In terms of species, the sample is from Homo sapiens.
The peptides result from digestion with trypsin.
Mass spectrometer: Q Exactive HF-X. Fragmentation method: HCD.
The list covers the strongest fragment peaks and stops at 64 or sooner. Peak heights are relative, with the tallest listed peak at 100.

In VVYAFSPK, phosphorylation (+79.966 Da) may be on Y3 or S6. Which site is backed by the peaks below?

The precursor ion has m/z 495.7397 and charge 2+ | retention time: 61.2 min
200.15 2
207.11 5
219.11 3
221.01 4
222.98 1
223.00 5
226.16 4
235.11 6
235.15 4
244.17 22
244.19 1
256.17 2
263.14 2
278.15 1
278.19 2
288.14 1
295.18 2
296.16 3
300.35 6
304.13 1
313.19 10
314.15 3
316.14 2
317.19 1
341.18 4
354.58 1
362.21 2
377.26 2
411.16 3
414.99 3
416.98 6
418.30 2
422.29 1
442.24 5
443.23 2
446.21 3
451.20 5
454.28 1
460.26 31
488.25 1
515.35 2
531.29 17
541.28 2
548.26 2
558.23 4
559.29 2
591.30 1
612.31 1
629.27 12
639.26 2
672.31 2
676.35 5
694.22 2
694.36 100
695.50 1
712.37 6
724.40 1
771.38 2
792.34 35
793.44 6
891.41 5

For y3 at 411.16, y4 at 558.23 and y5 at 629.27, S6 gives a match and placement on Y3 gives none. Site: S6. Peptide: VVYAFS[+79.9663]PK.

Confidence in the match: firm
Fragment matches:
* 694.36 = y6-H3PO4
* 792.34 = y6
* 460.26 = y4-H3PO4
* 244.17 = y2
* 531.29 = y5-H3PO4
* 629.27 = y5
* 313.19 = y3-H3PO4
* 235.11 = YA internal
* 207.11 = YA-CO internal
* 891.41 = y7
* 226.16 = y2-H2O
* 558.23 = y4
* 235.15 = VY-CO internal
* 411.16 = y3
* 219.11 = AF internal
* 362.21 = b3
* 263.14 = VY internal